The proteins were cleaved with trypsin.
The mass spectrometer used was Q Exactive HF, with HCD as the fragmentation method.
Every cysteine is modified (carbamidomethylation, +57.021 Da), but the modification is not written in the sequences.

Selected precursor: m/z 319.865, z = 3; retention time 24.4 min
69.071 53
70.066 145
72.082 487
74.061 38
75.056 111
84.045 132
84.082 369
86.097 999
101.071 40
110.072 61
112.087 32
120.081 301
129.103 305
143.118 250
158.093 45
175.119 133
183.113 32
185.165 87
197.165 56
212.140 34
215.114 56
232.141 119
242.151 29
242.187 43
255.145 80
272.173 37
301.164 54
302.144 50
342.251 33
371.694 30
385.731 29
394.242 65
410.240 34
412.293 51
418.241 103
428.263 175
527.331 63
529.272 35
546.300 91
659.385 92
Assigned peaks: y1 (175.119), y2 (232.141), y4 (418.241), y5 (546.300), y6 (659.385), y7 2+ (394.242), b4 (412.293), y1-NH3 (158.093), y2-NH3 (215.114), y3-H2O (301.164), y3-NH3 (302.144), y5-NH3 (529.272), y7-NH3 2+ (385.731), a2 (143.118), int IQ (242.151), int IK (242.187), imm. V (72.082), imm. Q-NH3 (84.045), imm. K-NH3 (84.082), imm. L/I (86.097), imm. Q (101.071), imm. R-NH3 (112.087)
ID: GIKIQVSGR 0.99
Mods: none
Elemental formula: C41H76N14O12
Share of listed intensity explained: 66%
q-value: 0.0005